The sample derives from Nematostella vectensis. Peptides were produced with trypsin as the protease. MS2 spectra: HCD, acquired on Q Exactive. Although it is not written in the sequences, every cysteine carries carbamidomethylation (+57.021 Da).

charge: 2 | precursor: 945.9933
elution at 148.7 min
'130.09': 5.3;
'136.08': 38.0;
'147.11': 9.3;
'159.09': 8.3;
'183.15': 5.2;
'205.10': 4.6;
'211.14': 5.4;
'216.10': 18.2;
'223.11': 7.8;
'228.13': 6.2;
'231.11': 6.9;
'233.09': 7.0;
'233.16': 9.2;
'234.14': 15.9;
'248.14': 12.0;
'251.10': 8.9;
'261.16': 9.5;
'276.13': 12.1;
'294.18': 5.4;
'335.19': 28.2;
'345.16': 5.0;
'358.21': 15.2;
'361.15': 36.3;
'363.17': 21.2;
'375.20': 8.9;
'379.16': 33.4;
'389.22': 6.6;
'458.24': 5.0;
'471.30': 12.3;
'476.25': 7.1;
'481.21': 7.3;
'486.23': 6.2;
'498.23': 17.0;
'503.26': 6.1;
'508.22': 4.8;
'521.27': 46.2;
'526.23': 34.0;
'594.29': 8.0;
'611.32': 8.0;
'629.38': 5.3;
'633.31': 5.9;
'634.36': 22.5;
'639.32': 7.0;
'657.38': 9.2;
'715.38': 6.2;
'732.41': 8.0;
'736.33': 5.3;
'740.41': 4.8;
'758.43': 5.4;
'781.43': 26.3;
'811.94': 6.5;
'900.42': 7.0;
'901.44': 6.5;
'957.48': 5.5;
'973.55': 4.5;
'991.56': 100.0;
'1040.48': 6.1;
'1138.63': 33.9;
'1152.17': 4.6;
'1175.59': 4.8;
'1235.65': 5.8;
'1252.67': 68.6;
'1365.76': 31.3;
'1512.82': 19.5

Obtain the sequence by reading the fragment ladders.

With m/z 945.9933 and charge 2+, the precursor has a neutral mass of 1889.972 Da.

Reading the y ions from the C-terminus, with water plus a proton (19.018) as the start:
y1 147.11: +128.09 = K
y2 234.14: +87.03 = S
y3 335.19: +101.05 = T
y4 521.27: +186.08 = W
y5 634.36: +113.09 = L/I
y6 781.43: +147.07 = F
y8 991.56: +210.13 = possibly L/I + P (order not shown)
y9 1138.63: +147.07 = F
y10 1252.67: +114.04 = N
y11 1365.76: +113.09 = L/I
y12 1512.82: +147.06 = F
Remaining mass between the last y ion and MH+: 378.16 = an open gap

Stepping through the b ions from the N-terminus, beginning from a proton (1.007):
b2 251.10: +250.09 = possibly S + Y (order not shown)
b3 379.16: +128.06 = Q
b4 526.23: +147.07 = F
b5 639.32: +113.09 = L/I
b7 900.42: +261.10 = possibly F + N (order not shown)

Putting the steps together: [250.09]QFLNF[210.13]FLWTSK. This is not a full sequence. L is written for L/I.

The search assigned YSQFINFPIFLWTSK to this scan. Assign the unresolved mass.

- YS: calculated 250.095, observed 250.09
- PI: calculated 210.137, observed 210.13
Its calculated mass is 1889.972 Da, and the precursor gives 1889.972.

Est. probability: 0.99
What each peak is:
991.56 y8
1252.67 y10
521.27 y4
136.08 imm. Y
361.15 b3-H2O
526.23 b4
1138.63 y9
379.16 b3
1365.76 y11
335.19 y3
781.43 y6
634.36 y5
363.17 int. SQF
1512.82 y12
216.10 int. SQ
498.23 a4
234.14 y2
358.21 int. FPI
471.30 int. PIFL
276.13 int. QF
248.14 int. QF-CO
261.16 int. FI
147.11 y1
657.38 int. PIFLW
233.16 int. FI-CO
375.20 int. FIN
251.10 b2
159.09 imm. W
611.32 a5
223.11 a2
476.25 int. SQFI
900.42 b7
233.09 b2-H2O
639.32 b5
389.22 int. QFI
811.94 y13-H2O 2+
228.13 int. IN
503.26 y4-H2O
1235.65 y10-NH3
211.14 int. PI
758.43 int. PIFLWT
130.09 y1-NH3
736.33 b6-NH3
183.15 int. PI-CO
345.16 int. SQF-H2O
508.22 b4-H2O
973.55 y8-H2O